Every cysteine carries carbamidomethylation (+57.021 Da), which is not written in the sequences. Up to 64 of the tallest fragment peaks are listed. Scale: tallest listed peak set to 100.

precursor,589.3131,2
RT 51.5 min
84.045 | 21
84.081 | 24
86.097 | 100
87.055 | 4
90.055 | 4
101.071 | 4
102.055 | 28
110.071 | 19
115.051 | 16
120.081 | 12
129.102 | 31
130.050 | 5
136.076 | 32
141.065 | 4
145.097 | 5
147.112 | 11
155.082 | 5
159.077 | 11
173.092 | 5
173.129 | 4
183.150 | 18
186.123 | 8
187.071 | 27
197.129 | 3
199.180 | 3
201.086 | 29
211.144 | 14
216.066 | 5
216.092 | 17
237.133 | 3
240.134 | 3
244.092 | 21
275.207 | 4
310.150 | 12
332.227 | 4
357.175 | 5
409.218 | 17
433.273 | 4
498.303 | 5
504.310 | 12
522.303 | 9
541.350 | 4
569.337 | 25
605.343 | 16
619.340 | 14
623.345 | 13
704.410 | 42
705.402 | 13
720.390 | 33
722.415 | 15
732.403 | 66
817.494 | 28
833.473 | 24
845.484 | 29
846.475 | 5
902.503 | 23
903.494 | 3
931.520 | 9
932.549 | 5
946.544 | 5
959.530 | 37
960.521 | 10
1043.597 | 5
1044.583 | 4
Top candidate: RVIEAYLGGEA - very high, 99%
Mods: none
Chemical formula: C52H84N14O17
Calculated mass: 1176.6139 Da
Mass error: -1.9 ppm
Bonds covered: 7 of 10
Protein: ABC transporter ATP-binding protein (IGS65_000435, A0AAX1K376)
Location: 244-254
Observed mass: 1176.612 Da
Order not shown by the fragments: R1-E4
Identified fragments:
y1	90.055
b4	498.303
b5	569.337
b6	732.403
b7	845.484
b8	902.503
b9	959.530
y2-H2O	201.086
a6	704.410
a7	817.494
internal-GGE	244.092
internal-LGGE	357.175
immonium E-H2O	84.045
immonium L/I	86.097
immonium E	102.055
immonium Y	136.076
Likely co-fragmented peptide: TAHVITVPLITDATGKK, 3+, precursor 589.01. Ions: y1 147.112, b2 173.092, y2 275.207, b3 310.150, y3 332.227, b4 409.218, y4 433.273, y5 504.310, b5 522.303, y6 619.340, y7 720.390, b7 722.415, y8 833.473, b9 932.549

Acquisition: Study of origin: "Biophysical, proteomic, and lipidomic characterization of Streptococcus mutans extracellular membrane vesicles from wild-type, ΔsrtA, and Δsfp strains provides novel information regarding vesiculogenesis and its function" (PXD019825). The sample analysed here came from Streptococcus mutans serotype C. Recorded for this sample: material: cytoplasmic membrane; medium: Terleckyj defined medium; genotype: srtA deletion. The protease used was trypsin. MS used: Q Exactive HF.